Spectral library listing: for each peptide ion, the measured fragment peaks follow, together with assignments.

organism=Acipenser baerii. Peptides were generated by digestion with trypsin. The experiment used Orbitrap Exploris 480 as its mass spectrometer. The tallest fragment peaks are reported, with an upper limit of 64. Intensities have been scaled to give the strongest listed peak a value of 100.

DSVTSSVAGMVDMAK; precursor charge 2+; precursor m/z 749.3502
101.071 <17>
104.053 <14> <imm. M>
110.071 <17>
122.009 <8>
131.069 <12>
136.075 <55>
149.081 <8>
167.031 <7>
171.089 <16>
175.104 <24>
185.143 <98>
186.128 <21>
201.123 <18> <y2-NH3>
203.083 <31>
213.098 <100>
218.150 <12> <y2>
228.134 <7> <int(VAG)>
235.111 <7>
239.154 <56>
251.122 <10>
256.129 <14>
257.197 <50>
261.157 <10>
263.104 <16>
270.146 <7>
284.124 <44> <b3-H2O>
293.211 <31>
302.134 <7> <b3>
349.192 <12> <y3>
357.177 <9>
360.155 <59>
375.188 <7> <a4>
385.173 <13> <b4-H2O>
403.179 <18> <b4>
419.227 <23>
454.196 <7>
464.216 <28> <y4>
472.204 <9> <b5-H2O>
474.202 <8>
491.201 <7>
534.250 <22>
541.226 <12>
557.227 <7>
563.289 <17> <y5>
603.268 <7>
631.773 <9>
671.314 <27>
684.736 <9>
694.326 <12> <y6>
751.343 <46> <y7>
771.308 <14>
785.359 <22>
822.385 <96> <y8>
886.404 <17>
921.454 <23> <y9>
966.488 <48>
1008.489 <43> <y10>
1033.468 <16>
1095.521 <45> <y11>
1196.573 <49> <y12>
1262.549 <50> <b13-H2O>
1373.581 <18>
1382.546 <13>
1540.604 <15>
Match confidence: confident, 99%

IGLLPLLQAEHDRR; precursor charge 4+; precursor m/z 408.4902
102.055 <16> <imm. E>
105.274 <5>
105.823 <5>
112.087 <7> <imm. R-NH3>
120.080 <40>
129.101 <23>
130.084 <11>
132.836 <6>
136.076 <13>
143.118 <15> <a2>
147.112 <29>
171.112 <10> <b2>
175.119 <35> <y1>
185.166 <10>
201.135 <8>
211.144 <19> <int(LP)>
215.139 <58>
219.135 <10>
243.133 <29>
244.139 <11>
251.123 <10>
258.694 <5>
261.090 <8>
267.114 <8>
279.117 <9>
280.926 <6>
284.196 <34> <b3>
294.180 <41>
298.814 <8>
314.193 <11> <y2-NH3>
331.222 <27> <y2>
350.153 <7>
353.256 <9>
369.288 <11> <a4>
381.251 <12> <int(GLLP)>
397.280 <19> <b4>
417.705 <9>
439.201 <12>
466.338 <9> <a5>
494.333 <21> <b5>
531.977 <7>
547.427 <14>
555.237 <7>
564.205 <12>
573.292 <80>
583.296 <7> <y4>
607.417 <9> <b6>
609.323 <10> <y10-NH3^2>
684.326 <28>
702.332 <90>
737.355 <10>
783.390 <37> <y6>
883.497 <18>
893.428 <46> <y7-H2O>
911.445 <60> <y7>
1024.531 <100> <y8>
1137.613 <30> <y9>
1234.668 <75> <y10>
Match confidence: confident, 99%

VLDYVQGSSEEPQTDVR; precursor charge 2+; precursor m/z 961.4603
101.071 <2> <imm. Q>
136.075 <10> <imm. Y>
175.118 <5> <y1>
185.164 <12> <a2>
199.144 <1>
213.160 <12> <b2>
228.132 <4> <int(VQ)>
235.144 <5> <int(YV-CO)>
251.102 <9> <int(DY-CO)>
263.140 <5> <int(YV)>
267.208 <2>
274.187 <31> <y2>
279.098 <12> <int(DY)>
328.187 <45> <b3>
331.201 <2>
362.205 <2>
378.166 <16> <int(DYV)>
389.214 <4> <y3>
392.181 <12> <int(LDY)>
427.253 <2>
446.232 <4>
463.255 <25> <a4>
477.234 <8>
491.251 <25> <b4>
562.323 <5> <a5>
590.318 <9> <b5>
698.349 <3> <y6-NH3>
715.374 <71> <y6>
844.418 <20> <y7>
973.454 <14> <y8>
1060.489 <28> <y9>
1147.522 <24> <y10>
1186.527 <7> <y11-H2O>
1204.544 <100> <y11>
1314.594 <5> <y12-H2O>
1315.580 <35> <y12-NH3>
1332.601 <79> <y12>
1431.665 <32> <y13>
1594.743 <5> <y14>
1709.778 <5>
Match confidence: confident, 99%

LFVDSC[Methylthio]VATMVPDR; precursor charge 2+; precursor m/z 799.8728
120.081 <31> <imm. F>
136.076 <2>
147.102 <4>
175.119 <18> <y1>
203.084 <2>
215.103 <3> <int(VD)>
219.149 <6> <int(FV-CO)>
233.165 <68> <a2>
247.144 <3> <int(FV)>
261.160 <63> <b2>
302.136 <4> <int(VDS)>
334.055 <2>
336.106 <2> <int(SC[Methylthio]V)>
352.067 <2>
360.227 <4> <b3>
362.171 <7> <int(FVD)>
370.172 <7> <y3-NH3>
387.199 <51> <y3>
451.131 <5> <int(VDSC[Methylthio])>
475.255 <6> <b4>
486.268 <20> <y4>
617.308 <19> <y5>
718.356 <45> <y6>
789.393 <81> <y7>
888.461 <42> <y8>
1037.459 <42> <y9>
1124.491 <53> <y10>
1239.516 <100> <y11>
1338.584 <79> <y12>
Match confidence: confident, 99%

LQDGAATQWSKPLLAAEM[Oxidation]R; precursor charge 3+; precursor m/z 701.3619
101.071 <8> <imm. Q>
129.100 <35>
131.118 <64>
136.079 <3>
159.092 <11> <imm. W>
173.071 <6>
175.119 <7> <y1>
183.149 <6>
208.097 <9>
214.155 <5> <a2>
216.129 <11>
225.121 <23> <b2-NH3>
230.114 <11> <int(TQ)>
244.096 <36>
258.156 <9> <y2-CH4SO>
301.141 <9>
315.131 <10> <int(DGAA)>
322.162 <10>
355.126 <11>
357.178 <16> <b3>
398.167 <9>
402.219 <6>
426.174 <8>
526.225 <11>
529.272 <12> <y5-CH4SO>
544.230 <7>
593.272 <18> <y5>
608.304 <8>
642.357 <11> <y6-CH4SO>
706.357 <15> <y6>
724.432 <44>
730.312 <8>
817.347 <4>
852.495 <89> <y8-CH4SO>
916.493 <100> <y8>
980.590 <15> <y9-CH4SO>
1044.584 <13> <y9>
1067.624 <35> <y10-CH4SO>
1131.620 <32> <y10>
1253.702 <25> <y11-CH4SO>
1317.697 <23> <y11>
1445.762 <8> <y12>
1482.810 <15> <y13-CH4SO>
1546.808 <22> <y13>
1553.839 <15> <y14-CH4SO>
1617.844 <26> <y14>
1624.880 <6> <y15-CH4SO>
1681.922 <25>
1688.877 <7> <y15>
1745.906 <32> <y16>
1778.916 <12>
1796.933 <79> <y17-CH4SO>
1842.903 <13> <y17-H2O>
1860.928 <88> <y17>
1906.973 <9>
1907.971 <23>
1970.985 <15> <y18-H2O>
1971.960 <27> <y18-NH3>
Match confidence: confident, 99%